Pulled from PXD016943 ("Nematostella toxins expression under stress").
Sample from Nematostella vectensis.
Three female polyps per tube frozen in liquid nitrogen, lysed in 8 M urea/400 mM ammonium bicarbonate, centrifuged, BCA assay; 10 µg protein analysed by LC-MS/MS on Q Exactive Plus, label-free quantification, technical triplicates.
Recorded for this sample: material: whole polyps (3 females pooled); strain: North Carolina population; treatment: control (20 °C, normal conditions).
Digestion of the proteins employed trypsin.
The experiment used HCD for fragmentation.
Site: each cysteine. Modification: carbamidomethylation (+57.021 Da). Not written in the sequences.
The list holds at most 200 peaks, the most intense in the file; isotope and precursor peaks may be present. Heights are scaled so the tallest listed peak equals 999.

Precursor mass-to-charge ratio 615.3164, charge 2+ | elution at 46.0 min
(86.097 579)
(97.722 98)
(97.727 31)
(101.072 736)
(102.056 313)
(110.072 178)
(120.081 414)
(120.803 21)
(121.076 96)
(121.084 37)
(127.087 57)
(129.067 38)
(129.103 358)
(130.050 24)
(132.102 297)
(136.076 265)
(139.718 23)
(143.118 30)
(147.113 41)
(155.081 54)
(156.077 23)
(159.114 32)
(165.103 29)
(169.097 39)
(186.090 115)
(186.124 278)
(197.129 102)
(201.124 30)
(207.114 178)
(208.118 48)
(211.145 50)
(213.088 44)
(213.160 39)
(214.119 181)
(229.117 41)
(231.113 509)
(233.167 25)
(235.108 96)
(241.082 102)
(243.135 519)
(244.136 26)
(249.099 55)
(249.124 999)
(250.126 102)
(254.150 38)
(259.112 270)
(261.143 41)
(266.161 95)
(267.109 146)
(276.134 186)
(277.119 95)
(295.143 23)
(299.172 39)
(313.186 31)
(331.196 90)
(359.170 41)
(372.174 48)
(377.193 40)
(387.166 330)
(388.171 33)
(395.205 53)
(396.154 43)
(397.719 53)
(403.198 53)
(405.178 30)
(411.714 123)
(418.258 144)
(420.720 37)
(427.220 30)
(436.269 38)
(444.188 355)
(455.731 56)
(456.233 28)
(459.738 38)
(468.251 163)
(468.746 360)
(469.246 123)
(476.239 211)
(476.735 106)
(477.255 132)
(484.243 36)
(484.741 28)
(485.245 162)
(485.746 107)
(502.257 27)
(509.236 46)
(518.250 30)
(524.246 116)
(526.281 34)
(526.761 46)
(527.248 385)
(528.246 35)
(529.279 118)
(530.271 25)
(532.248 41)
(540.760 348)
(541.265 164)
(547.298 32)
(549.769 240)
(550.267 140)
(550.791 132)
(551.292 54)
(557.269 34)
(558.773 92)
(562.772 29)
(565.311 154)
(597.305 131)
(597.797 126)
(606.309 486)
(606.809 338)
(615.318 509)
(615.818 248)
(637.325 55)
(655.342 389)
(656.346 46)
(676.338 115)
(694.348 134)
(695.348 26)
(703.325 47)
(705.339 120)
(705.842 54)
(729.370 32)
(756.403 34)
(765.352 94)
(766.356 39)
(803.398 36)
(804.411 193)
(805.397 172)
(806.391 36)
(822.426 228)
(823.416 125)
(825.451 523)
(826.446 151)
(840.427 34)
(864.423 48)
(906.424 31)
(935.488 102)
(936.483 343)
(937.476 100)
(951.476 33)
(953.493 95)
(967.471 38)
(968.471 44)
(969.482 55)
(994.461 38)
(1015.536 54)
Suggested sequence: EFQGIKHEEL
Conf.: firm
PTMs: none
Theoretical neutral mass: 1228.6088 Da
Share of listed intensity explained: 62%
Bonds covered: 8 of 9
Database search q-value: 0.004
Organism: Nematostella vectensis
Observed mass: 1228.618 Da
Order taken from the database: G4-I5
Peak identities: 86.097 (immonium L/I) | 101.072 (immonium Q) | 102.056 (a1) | 110.072 (immonium H) | 120.081 (immonium F) | 121.084 (immonium F M+1) | 132.102 (y1) | 243.135 (y2-H2O) | 244.136 (y2-H2O M+1) | 249.099 (internal HE-H2O) | 249.124 (a2) | 250.126 (a2 M+1) | 259.112 (b2-H2O) | 261.143 (y2) | 266.161 (internal KH) | 267.109 (internal HE) | 276.134 (internal FQ) | 277.119 (b2) | 299.172 (internal QGI) | 372.174 (y3-H2O) | 377.193 (internal KHE-H2O) | 387.166 (b3-H2O) | 388.171 (b3-H2O M+1) | 395.205 (internal KHE) | 396.154 (internal HEE) | 405.178 (b3) | 411.714 (b7-H2O++) | 420.720 (b7++) | 436.269 (internal GIKH) | 444.188 (b4-H2O) | 468.251 (y8-H2O++) | 468.746 (y8-NH3++) | 469.246 (y8-NH3++ M+1) | 476.239 (b8-H2O++) | 477.255 (y8++) | 485.245 (b8++) | 485.746 (b8++ M+1) | 509.236 (y4-H2O) | 524.246 (internal KHEE) | 527.248 (y4) | 540.760 (b9-H2O++) | 541.265 (b9-H2O++ M+1) | 549.769 (b9++) | 550.267 (b9++ M+1) | 550.791 (y9++) | 551.292 (y9++ M+1) | 557.269 (b5-H2O) | 606.309 (p-H2O++) | 606.809 (p-H2O++ M+1) | 637.325 (y5-H2O) | 655.342 (y5) | 656.346 (y5 M+1) | 822.426 (b7-H2O) | 823.416 (b7-NH3) | 825.451 (y7) | 935.488 (y8-H2O) | 936.483 (y8-NH3) | 951.476 (b8-H2O) | 969.482 (b8)